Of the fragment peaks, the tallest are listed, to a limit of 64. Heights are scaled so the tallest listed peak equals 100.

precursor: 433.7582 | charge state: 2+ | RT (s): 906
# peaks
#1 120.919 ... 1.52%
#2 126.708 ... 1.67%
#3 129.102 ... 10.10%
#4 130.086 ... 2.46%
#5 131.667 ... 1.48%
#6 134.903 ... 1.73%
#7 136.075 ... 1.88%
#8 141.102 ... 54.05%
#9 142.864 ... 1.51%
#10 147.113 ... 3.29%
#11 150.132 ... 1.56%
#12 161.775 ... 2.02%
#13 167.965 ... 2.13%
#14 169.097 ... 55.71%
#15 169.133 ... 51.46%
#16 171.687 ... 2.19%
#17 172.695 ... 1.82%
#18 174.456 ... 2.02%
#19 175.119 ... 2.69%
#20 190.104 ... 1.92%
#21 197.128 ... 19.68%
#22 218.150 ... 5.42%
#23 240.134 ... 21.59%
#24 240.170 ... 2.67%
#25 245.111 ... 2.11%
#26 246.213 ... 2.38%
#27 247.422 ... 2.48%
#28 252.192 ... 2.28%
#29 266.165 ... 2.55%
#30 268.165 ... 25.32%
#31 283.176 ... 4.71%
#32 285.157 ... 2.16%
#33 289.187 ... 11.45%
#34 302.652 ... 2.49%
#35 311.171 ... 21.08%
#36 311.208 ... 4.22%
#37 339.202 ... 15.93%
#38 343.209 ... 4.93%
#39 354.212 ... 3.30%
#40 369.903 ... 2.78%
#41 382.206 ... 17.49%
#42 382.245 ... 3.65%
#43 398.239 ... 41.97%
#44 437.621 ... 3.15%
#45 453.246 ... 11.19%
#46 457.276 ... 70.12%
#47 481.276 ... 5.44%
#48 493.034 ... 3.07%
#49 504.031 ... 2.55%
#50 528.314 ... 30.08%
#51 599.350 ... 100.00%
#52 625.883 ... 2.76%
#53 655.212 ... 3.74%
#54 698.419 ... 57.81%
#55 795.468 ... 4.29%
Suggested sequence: APVAAPAAAK
Confidence in the match: 0.99
Runners-up: none close
Modified residues: none
Calculated mass: 865.5022 Da
Precursor error: -0.4 ppm
From protein: Antenna complex alpha/beta subunit domain-containing protein (THSYN_31120, A0A2K8UJJ5)
Protein positions: 74-83
Order taken from the database: P6-A7
Peak identities:
y1-H2O: 129.102
y1-NH3: 130.086
a2: 141.102
y1: 147.113
b2: 169.097
internal-PV-CO: 169.133
internal-PV: 197.128
y2: 218.150
internal-AAP: 240.134
a3: 240.170
b3: 268.165
y3: 289.187
internal-AAPA: 311.171
a4: 311.208
b4: 339.202
y9++: 398.239
y5: 457.276
y6: 528.314
y7: 599.350
y8: 698.419
y9: 795.468

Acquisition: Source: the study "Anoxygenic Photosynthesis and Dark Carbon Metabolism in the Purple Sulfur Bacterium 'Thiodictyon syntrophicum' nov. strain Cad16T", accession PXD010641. Source species: Candidatus Thiodictyon syntrophicum str. Cad16. Sample conditions: strain: Cad16T; genome: GCA_002813775.1; material: cells from in situ dialysis bag culture; medium: autotrophic Pfennig's medium II; setting: Lake Cadagno chemocline, in situ. Digestion enzyme: trypsin. Fragmentation was carried out by HCD, with Q Exactive as the instrument.